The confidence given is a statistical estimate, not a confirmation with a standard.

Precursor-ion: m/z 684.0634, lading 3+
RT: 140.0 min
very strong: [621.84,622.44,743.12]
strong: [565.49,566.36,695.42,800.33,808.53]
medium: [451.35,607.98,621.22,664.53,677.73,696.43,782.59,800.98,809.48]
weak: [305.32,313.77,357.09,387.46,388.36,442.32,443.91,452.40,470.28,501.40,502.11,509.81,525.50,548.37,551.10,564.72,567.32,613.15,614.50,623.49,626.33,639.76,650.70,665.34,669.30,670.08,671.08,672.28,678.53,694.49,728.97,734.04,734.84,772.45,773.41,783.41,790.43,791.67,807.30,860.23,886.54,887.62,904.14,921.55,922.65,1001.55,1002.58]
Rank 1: (tmtpro)-HLAFIDQLIEDK(tmtpro) (secure)
Modifications: a TMTpro tag on the N-terminus and a TMTpro tag on K12 | Calculated monoisotopic mass: 2049.1756 Da | Bond coverage: 8 of 11 | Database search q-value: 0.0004 | Protein match: Centrosomal protein of 131 kDa (CEP131, Q9UPN4) | Protein positions: 630-641
Ion assignments: y1 451.35, y2 566.36, y3 695.42, y4 808.53, y5 921.55, y6^2 525.50, b4 773.41, b4^2 387.46, b5 886.54, b5^2 443.91, b6 1001.55, b6^2 501.40, b7^2 565.49, b8^2 621.84, b10^2 743.12, b11^2 800.33, y2-H2O 548.37, y4-H2O 790.43, y1 iso1 452.40, y2 iso1 567.32, y3 iso1 696.43, y4 iso1 809.48, b5 iso1 887.62, y5 iso1 922.65, b6 iso1 1002.58

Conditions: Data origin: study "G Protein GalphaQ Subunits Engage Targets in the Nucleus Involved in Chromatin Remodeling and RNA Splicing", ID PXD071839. The biological material was derived from Homo sapiens. The sample was digested using trypsin. Instrument: Orbitrap Fusion (fragmentation by CID). Fragment m/z values are accurate only to about 0.5.